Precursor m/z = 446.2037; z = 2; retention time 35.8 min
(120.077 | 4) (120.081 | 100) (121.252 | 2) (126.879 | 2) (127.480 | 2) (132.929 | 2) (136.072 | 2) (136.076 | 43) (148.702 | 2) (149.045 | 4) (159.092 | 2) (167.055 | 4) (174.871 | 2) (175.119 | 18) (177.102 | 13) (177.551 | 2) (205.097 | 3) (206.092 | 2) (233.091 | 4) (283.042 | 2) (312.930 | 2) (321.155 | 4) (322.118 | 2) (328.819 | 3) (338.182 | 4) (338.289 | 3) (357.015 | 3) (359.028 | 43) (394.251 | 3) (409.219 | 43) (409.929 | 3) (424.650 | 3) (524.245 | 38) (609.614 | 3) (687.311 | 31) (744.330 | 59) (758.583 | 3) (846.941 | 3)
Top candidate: FGYDAYR
How sure: 99%
Molecular formula: C42H54N10O12 | Calculated mass: 890.3923 Da | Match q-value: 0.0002 | Species: Candidatus Thiodictyon
Identified fragments:
(120.077 | 4) [unknown] (120.081 | 100) [F immonium] (121.252 | 2) [unknown] (126.879 | 2) [unknown] (127.480 | 2) [unknown] (132.929 | 2) [unknown] (136.072 | 2) [unknown] (136.076 | 43) [Y immonium] (148.702 | 2) [unknown] (149.045 | 4) [unknown] (159.092 | 2) [unknown] (167.055 | 4) [unknown] (174.871 | 2) [unknown] (175.119 | 18) [y_1] (177.102 | 13) [a_2] (177.551 | 2) [unknown] (205.097 | 3) [b_2] (206.092 | 2) [unknown] (233.091 | 4) [unknown] (283.042 | 2) [unknown] (312.930 | 2) [unknown] (321.155 | 4) [y_2-NH3] (322.118 | 2) [unknown] (328.819 | 3) [unknown] (338.182 | 4) [y_2] (338.289 | 3) [unknown] (357.015 | 3) [unknown] (359.028 | 43) [unknown] (394.251 | 3) [unknown] (409.219 | 43) [y_3] (409.929 | 3) [unknown] (424.650 | 3) [unknown] (524.245 | 38) [y_4] (609.614 | 3) [unknown] (687.311 | 31) [y_5] (744.330 | 59) [y_6] (758.583 | 3) [unknown] (846.941 | 3) [unknown]

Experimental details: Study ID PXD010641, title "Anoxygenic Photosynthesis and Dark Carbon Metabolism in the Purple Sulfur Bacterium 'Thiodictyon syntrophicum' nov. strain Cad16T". The specimen is from Candidatus Thiodictyon syntrophicum str. Cad16. Sample conditions: strain: Cad16T; genome: GCA_002813775.1; material: cells from in situ dialysis bag culture; medium: autotrophic Pfennig's medium II; setting: Lake Cadagno chemocline, in situ. Cleaved with trypsin. Note that the data were acquired on Q Exactive with HCD fragmentation.